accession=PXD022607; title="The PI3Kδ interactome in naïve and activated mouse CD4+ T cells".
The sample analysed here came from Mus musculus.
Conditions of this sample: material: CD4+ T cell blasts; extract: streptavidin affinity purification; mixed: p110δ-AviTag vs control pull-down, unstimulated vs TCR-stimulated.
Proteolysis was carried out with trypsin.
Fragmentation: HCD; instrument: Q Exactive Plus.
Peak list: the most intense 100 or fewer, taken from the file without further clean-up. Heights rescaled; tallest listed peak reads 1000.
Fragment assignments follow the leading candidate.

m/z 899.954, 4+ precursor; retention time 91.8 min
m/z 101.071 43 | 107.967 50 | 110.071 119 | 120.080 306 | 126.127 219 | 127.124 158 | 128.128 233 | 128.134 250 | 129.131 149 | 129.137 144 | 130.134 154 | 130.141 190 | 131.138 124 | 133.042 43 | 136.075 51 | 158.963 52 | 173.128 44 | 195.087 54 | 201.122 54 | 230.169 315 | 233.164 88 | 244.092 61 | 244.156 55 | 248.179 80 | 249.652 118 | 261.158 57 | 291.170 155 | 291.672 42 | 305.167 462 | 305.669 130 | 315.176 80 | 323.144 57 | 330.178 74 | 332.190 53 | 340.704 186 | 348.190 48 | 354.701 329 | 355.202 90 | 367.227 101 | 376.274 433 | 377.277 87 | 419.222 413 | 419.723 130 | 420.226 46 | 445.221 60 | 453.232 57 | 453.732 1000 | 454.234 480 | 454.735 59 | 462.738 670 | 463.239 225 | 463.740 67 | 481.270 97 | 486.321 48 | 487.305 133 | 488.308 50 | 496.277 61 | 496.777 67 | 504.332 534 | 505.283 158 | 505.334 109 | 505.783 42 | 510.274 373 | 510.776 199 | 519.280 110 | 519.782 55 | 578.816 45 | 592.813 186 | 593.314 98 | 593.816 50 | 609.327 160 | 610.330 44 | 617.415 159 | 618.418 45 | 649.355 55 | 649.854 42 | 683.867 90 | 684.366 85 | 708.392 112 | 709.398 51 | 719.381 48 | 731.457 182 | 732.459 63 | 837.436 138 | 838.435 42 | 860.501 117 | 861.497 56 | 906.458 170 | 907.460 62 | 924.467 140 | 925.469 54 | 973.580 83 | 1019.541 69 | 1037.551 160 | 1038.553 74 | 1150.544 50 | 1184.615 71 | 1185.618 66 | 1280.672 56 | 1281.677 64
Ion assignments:
mz,ion
101.07,imm(Q)
110.07,imm(H)
120.08,imm(F)
126.13,reporter
127.12,reporter
128.13,reporter
128.13,reporter
129.13,reporter
129.14,reporter
130.13,reporter
130.14,reporter
131.14,reporter
133.04,imm(C(cam))
136.08,imm(Y)
173.13,internal SI-CO
195.09,internal GH
201.12,internal SI
230.17,whole tag
233.16,internal IF-CO
244.09,internal EN
244.16,y2-NH3²⁺
261.16,internal IF
305.17,b3²⁺
305.67,b3²⁺ isotope
323.14,internal GHQ
330.18,internal SIF-H2O
348.19,internal SIF
354.70,b4²⁺
355.20,b4²⁺ isotope
367.23,b1
376.27,y1
377.28,y1 isotope
419.22,b5²⁺
419.72,b5²⁺ isotope
420.23,b5²⁺ 2nd isotope
453.73,b6-H2O²⁺
454.23,b6-H2O²⁺ isotope
454.74,b6-H2O²⁺ 2nd isotope
462.74,b6²⁺
463.24,b6²⁺ isotope
463.74,b6²⁺ 2nd isotope
481.27,b2
486.32,y2-H2O
487.31,y2-NH3
488.31,y2-NH3 isotope
504.33,y2
505.33,y2 isotope
510.27,b7-H2O²⁺
510.78,b7-H2O²⁺ isotope
519.28,b7²⁺
519.78,b7²⁺ isotope
592.81,b8²⁺
593.31,b8²⁺ isotope
593.82,b8²⁺ 2nd isotope
609.33,b3
610.33,b3 isotope
617.42,y3
618.42,y3 isotope
649.36,b9²⁺
649.85,b9²⁺ isotope
683.87,b10-H2O²⁺
684.37,b10-H2O²⁺ isotope
708.39,b4
709.40,b4 isotope
719.38,b11-H2O²⁺
731.46,y4
732.46,y4 isotope
837.44,b5
838.44,b5 isotope
860.50,y5
861.50,y5 isotope
906.46,b6-H2O
907.46,b6-H2O isotope
924.47,b6
925.47,b6 isotope
973.58,y6
1019.54,b7-H2O
1037.55,b7
1038.55,b7 isotope
1184.62,b8
1185.62,b8 isotope
1280.67,y8
1281.68,y8 isotope
Suggested sequence: (+229.16)-HNQVESIFLSAIDM(+15.99)YGHQFC(+57.02)IENLQK(+229.16) at M+1 (confidence 80%); else (+229.16)-HNQVESIFLSAIDM(+15.99)YGHQ(+0.98)FC(+57.02)IENLQK(+229.16) (confidence 5%)
A deamidated peptide is hard to tell from a heavier isotope of the unmodified one.
From protein: Acetyl-CoA carboxylase 1 (Acaca, Q5SWU9); Residues: 1096-1121